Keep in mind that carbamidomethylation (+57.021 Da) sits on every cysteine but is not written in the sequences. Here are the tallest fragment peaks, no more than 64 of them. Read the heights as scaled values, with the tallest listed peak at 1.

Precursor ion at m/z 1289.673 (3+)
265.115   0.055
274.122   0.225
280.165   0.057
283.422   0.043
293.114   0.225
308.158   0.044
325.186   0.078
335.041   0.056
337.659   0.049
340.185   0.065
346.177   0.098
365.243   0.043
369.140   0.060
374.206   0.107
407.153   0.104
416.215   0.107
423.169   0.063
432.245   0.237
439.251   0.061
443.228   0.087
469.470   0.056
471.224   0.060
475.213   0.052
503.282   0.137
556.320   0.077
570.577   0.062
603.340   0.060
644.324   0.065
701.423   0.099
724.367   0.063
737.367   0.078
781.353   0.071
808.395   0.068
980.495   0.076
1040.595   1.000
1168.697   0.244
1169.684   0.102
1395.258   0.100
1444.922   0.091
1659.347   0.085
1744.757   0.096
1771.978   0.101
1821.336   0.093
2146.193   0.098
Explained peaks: y4 (432.245); y5 +A (503.282); y7 +VV (701.423); y10 +PIE (1040.595); y11 +K (1168.697); b2 +YE (293.114); b3 +N (407.153); a2 (265.115); int NPL (325.186); int PIE (340.185); int PLY (374.206); int ISTN (416.215); int PIEV (439.251)
Leading candidate: YENPLYSLVDISTNLLSSSVDQFLKPIEVVAGLDK, 60%
Precursor neutral mass: 3865.997 Da

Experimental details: The sample analysed here came from Schistosoma mansoni. Recorded for this sample: material: male head; time: adult, 45 days after mouse infection; sex: male. Digestion protease: trypsin.